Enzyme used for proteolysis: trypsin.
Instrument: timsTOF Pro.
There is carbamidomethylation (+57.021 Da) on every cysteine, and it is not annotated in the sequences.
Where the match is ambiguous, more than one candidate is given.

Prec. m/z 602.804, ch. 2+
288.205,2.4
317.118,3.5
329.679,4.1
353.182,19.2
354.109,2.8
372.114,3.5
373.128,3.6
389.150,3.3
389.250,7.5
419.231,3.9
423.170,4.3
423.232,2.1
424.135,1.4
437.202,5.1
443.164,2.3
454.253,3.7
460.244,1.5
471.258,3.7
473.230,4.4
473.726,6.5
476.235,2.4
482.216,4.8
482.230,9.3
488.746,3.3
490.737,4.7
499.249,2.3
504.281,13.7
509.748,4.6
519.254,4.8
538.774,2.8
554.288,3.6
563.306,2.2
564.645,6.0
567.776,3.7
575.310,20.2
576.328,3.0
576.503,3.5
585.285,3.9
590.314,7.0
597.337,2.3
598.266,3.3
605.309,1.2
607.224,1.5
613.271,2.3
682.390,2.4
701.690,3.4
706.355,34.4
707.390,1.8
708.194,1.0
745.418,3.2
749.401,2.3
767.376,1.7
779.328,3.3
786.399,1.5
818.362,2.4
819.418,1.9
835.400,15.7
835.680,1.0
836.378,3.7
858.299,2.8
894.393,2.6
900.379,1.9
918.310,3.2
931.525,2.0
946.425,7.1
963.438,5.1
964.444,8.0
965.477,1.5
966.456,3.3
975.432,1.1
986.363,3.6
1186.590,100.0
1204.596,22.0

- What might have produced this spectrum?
  * QLQEMADTLR, 99%

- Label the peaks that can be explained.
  [(288.205, "y2"), (353.182, "b3-NH3"), (389.150, "int. QEM"), (389.250, "y3"), (471.258, "a4"), (473.230, "y8-H2O^2+"), (473.726, "y8-NH3^2+"), (482.230, "y8^2+"), (499.249, "b4"), (504.281, "y4"), (538.774, "y9^2+"), (575.310, "y5"), (613.271, "b5-NH3"), (706.355, "y6"), (818.362, "y7-NH3"), (835.400, "y7"), (900.379, "b8-NH3"), (946.425, "y8-NH3"), (963.438, "y8"), (1204.596, "parent")]

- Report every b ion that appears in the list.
  b4.

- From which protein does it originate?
  Transcriptional regulator, MerR family (BruAb1_0216, Q57FF9), residues 97 to 106.

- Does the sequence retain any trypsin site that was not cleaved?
  Missed sites: 0.